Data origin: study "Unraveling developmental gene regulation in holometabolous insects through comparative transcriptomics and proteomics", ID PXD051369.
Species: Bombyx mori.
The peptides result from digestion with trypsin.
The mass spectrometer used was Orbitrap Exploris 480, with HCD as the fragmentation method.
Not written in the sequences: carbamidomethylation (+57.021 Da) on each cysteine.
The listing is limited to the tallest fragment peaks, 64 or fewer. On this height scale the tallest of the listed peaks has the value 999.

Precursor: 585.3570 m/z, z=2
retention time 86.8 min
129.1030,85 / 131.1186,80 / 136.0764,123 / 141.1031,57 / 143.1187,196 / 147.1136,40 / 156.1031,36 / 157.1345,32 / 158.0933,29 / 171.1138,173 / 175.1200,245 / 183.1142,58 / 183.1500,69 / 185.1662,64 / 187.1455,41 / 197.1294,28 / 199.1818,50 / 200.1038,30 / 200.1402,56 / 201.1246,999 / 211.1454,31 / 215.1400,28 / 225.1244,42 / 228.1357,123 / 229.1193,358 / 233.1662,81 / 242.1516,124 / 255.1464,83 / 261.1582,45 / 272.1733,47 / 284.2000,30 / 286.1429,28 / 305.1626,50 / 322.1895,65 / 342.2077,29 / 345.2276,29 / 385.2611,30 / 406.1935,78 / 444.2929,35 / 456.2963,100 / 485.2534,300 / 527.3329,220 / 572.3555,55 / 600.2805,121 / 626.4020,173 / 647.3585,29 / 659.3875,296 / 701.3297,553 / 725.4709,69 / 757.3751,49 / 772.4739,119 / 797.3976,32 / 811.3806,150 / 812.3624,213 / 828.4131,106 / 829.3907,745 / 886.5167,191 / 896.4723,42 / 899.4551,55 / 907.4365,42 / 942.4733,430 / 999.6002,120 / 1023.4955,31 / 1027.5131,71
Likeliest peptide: AVLNISQVVAR 0.99
Modified residues: none; Molecular formula: C51H92N16O15; Calculated monoisotopic mass: 1168.6928 Da; Precursor error: +5.7 ppm; Explained intensity: 19%; Backbone bonds with an ion: 8 of 10; Protein's organism: Bombyx mori
Peaks accounted for: 175.12 -> y1+; 345.23 -> y3+; 444.29 -> y4+; 572.36 -> y5+; 659.39 -> y6+; 772.47 -> y7+; 886.52 -> y8+; 999.60 -> y9+; 171.11 -> b2+; 284.20 -> b3+; 158.09 -> y1-NH3+; 143.12 -> a2+
Another precursor seems to contribute: DIIQTDYFR [z=2] - 229.12 -> b2+; 322.19 -> y2+; 485.25 -> y3+; 600.28 -> y4+; 701.33 -> y5+; 829.39 -> y6+; 942.47 -> y7+